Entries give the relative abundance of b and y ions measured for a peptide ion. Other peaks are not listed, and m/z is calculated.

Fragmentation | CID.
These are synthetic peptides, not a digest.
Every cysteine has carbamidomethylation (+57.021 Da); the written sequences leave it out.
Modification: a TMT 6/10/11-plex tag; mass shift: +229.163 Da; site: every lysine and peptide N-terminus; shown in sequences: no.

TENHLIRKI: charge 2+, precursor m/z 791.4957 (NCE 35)
(331.218 16) b1, (412.727 1) b5++, (460.260 28) b2, (469.269 3) b6++, (489.360 25) y2
(504.848 12) y6++, (547.319 16) b7++, (561.869 68) y7++, (574.303 28) b3, (626.390 7) y8++
(645.461 35) y3, (711.362 32) b4, (725.948 57) b8++, (758.545 100) y4, (824.446 23) b5
(871.629 26) y5, (937.530 26) b6, (1008.688 19) y6, (1093.632 17) b7, (1122.731 32) y7
(1251.773 10) y8

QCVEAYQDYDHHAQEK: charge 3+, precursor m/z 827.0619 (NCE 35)
(358.229 6) b1, (376.276 25) y1, (421.240 23) y5++, (489.770 52) y6++, (505.318 20) y2
(518.259 5) b2, (547.283 4) y7++, (617.328 11) b3, (628.815 32) y8++, (633.377 41) y3
(686.328 8) y9++, (704.414 100) y4, (746.370 18) b4, (750.357 10) y10++, (817.408 10) b5
(819.856 8) b11++, (841.473 37) y5, (867.408 16) y12++, (888.386 35) b12++, (923.904 29) b13++
(931.929 4) y13++, (978.532 8) y6, (980.471 18) b6, (981.463 13) y14++, (987.934 4) b14++
(1052.455 19) b15++, (1061.479 11) y15++, (1093.559 4) y7, (1108.529 10) b7, (1223.556 30) b8
(1256.622 3) y8, (1371.649 3) y9, (1386.620 3) b9, (1499.708 14) y10, (1501.647 29) b10
(1638.706 4) b11

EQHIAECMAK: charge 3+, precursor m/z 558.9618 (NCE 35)
(188.642 1) y1++, (289.680 7) y3++, (312.669 34) b3++, (359.213 7) b1, (369.696 43) y4++
(376.276 41) y1, (404.729 40) b5++, (434.217 7) y5++, (447.313 74) y2, (469.251 67) b6++
(469.735 3) y6++, (487.271 10) b2, (526.278 7) y7++, (549.266 100) b7++, (578.353 39) y3
(594.807 1) y8++, (614.786 36) b8++, (624.330 50) b3, (650.305 19) b9++, (658.836 4) y9++
(737.414 18) b4, (738.384 39) y4, (808.451 10) b5, (867.427 16) y5, (937.494 7) b6
(938.464 26) y6

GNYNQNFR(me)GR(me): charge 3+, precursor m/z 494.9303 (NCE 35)
(189.135 44) y1, (208.640 4) y3++, (246.156 46) y2, (287.192 22) b1, (339.196 18) y5++
(401.235 100) b2, (416.273 21) y3, (541.778 32) y8++, (563.341 23) y4, (564.298 99) b3
(598.800 25) y9++, (619.317 38) b8++, (647.828 71) b9++, (677.384 32) y5, (678.341 74) b4
(805.443 4) y6, (806.399 23) b5, (919.486 2) y7, (920.442 10) b6, (1067.511 5) b7

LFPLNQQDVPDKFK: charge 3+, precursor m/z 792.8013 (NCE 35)
(343.254 18) b1, (376.276 7) y1, (440.805 68) y3++, (490.323 47) b2, (498.318 5) y4++
(523.344 8) y2, (546.845 44) y5++, (587.375 4) b3, (596.379 100) y6++, (653.892 6) y7++
(700.460 22) b4, (717.922 3) y8++, (781.951 4) y9++, (814.502 15) b5, (838.972 10) y10++
(880.602 15) y3, (895.514 4) y11++, (927.530 10) b12++, (942.561 12) b6, (944.041 87) y12++
(995.629 3) y4, (1001.064 11) b13++, (1017.575 42) y13++, (1070.620 4) b7, (1092.682 60) y5
(1185.646 61) b8, (1191.750 8) y6, (1284.715 17) b9, (1306.777 5) y7, (1434.836 1) y8
(1496.795 16) b11

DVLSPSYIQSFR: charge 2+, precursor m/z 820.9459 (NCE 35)
(322.187 1) y2, (345.197 51) b1, (409.219 2) y3, (444.266 40) b2, (537.278 4) y4
(557.350 44) b3, (599.317 1) y10++, (644.382 48) b4, (650.362 6) y5, (741.434 2) b5
(813.425 3) y6, (828.466 6) b6, (900.457 6) y7, (991.530 25) b7, (997.510 100) y8
(1084.542 88) y9, (1104.614 23) b8, (1197.626 62) y10, (1232.672 12) b9, (1296.695 42) y11
(1319.704 5) b10, (1466.773 5) b11

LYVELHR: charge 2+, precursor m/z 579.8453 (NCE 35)
(175.119 27) y1, (277.656 2) y4++, (312.178 4) y2, (343.254 34) b1, (425.262 69) y3
(492.789 16) b6++, (506.318 23) b2, (554.305 14) y4, (605.386 18) b3, (653.373 19) y5
(734.429 100) b4, (816.436 69) y6, (847.513 74) b5, (984.572 52) b6

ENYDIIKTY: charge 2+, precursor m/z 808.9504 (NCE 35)
(359.213 11) b1, (377.239 4) y4++, (473.256 9) b2, (636.319 10) b3, (640.387 23) y3
(667.890 64) b7++, (718.414 79) b8++, (751.346 100) b4, (753.471 24) y4, (864.430 26) b5
(866.555 68) y5, (977.514 24) b6, (981.582 18) y6, (1144.645 10) y7, (1258.688 17) y8

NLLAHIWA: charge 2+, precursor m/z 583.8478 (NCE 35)
(276.134 6) y2, (355.703 1) y6++, (389.218 4) y3, (389.742 100) b5++, (446.284 95) b6++
(457.297 1) b2, (526.277 4) y4, (539.324 42) b7++, (570.381 5) b3, (641.418 23) b4
(778.477 19) b5, (891.561 17) b6

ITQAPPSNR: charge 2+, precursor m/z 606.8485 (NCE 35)
(175.119 5) y1, (289.162 3) y2, (343.254 32) b1, (376.194 3) y3, (435.725 2) y8++
(444.302 16) b2, (473.247 7) y4, (570.299 63) y5, (572.361 47) b3, (641.337 25) y6
(643.398 100) b4, (740.450 8) b5, (769.395 15) y7, (837.503 1) b6, (870.443 85) y8
(924.535 6) b7, (1038.578 21) b8

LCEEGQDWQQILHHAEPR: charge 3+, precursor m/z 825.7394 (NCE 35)
(272.172 25) y2, (343.254 3) b1, (373.688 3) y6++, (401.214 3) y3, (430.230 4) y7++
(472.251 12) y4, (486.772 3) y8++, (503.285 3) b2, (609.310 28) y5, (632.328 7) b3
(707.871 21) y11++, (746.369 31) y6, (761.370 16) b4, (765.384 10) y12++, (818.392 1) b5
(857.924 4) y14++, (859.453 25) y7, (922.445 4) y15++, (933.954 18) b13++, (946.450 12) b6
(972.537 12) y8, (986.967 1) y16++, (1002.483 16) b14++, (1038.002 16) b15++, (1061.477 43) b7
(1066.982 3) y17++, (1100.596 12) y9, (1102.523 100) b16++, (1151.050 6) b17++, (1228.655 3) y10
(1247.556 9) b8, (1375.615 4) b9, (1503.674 3) b10, (1616.758 3) b11, (1729.842 6) b12

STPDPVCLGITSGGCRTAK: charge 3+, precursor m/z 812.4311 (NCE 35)
(317.202 3) b1, (376.276 3) y1, (418.250 5) b2, (447.313 1) y2, (489.771 1) y7++
(533.287 1) y8++, (548.361 2) y3, (583.811 2) y9++, (630.330 42) b4, (640.353 1) y10++
(668.864 3) y11++, (704.462 1) y4, (725.406 4) y12++, (727.382 1) b5, (805.421 3) y13++
(826.451 2) b6, (903.482 100) y15++, (921.514 1) y6, (944.466 1) b16++, (960.995 2) y16++
(978.535 2) y7, (986.481 2) b7, (994.990 1) b17++, (1009.522 16) y17++, (1030.509 2) b18++
(1060.046 4) y18++, (1065.567 2) y8, (1099.566 1) b8, (1156.587 2) b9, (1166.615 3) y9
(1336.720 1) y11

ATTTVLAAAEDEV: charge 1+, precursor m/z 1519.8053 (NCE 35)
(503.303 8) b3, (604.350 30) b4, (703.419 63) b5, (704.310 3) y7, (816.503 87) b6
(817.394 5) y8, (887.540 100) b7, (958.577 89) b8, (1029.614 45) b9, (1158.657 43) b10
(1219.605 2) y12, (1273.684 83) b11, (1402.726 67) b12

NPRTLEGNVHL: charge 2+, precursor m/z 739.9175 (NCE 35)
(269.161 10) y2, (270.150 1) y5++, (344.213 8) b1, (368.229 1) y3, (470.774 2) b6++
(482.272 1) y4, (499.285 2) b7++, (519.788 1) y9++, (539.294 9) y5, (556.307 14) b8++
(568.315 6) y10++, (597.367 5) b3, (605.841 31) b9++, (668.336 4) y6, (674.370 100) b10++
(698.415 7) b4, (781.420 1) y7, (811.499 2) b5, (882.468 2) y8, (940.541 14) b6
(997.563 1) b7, (1111.606 7) b8, (1135.622 13) y10, (1210.674 30) b9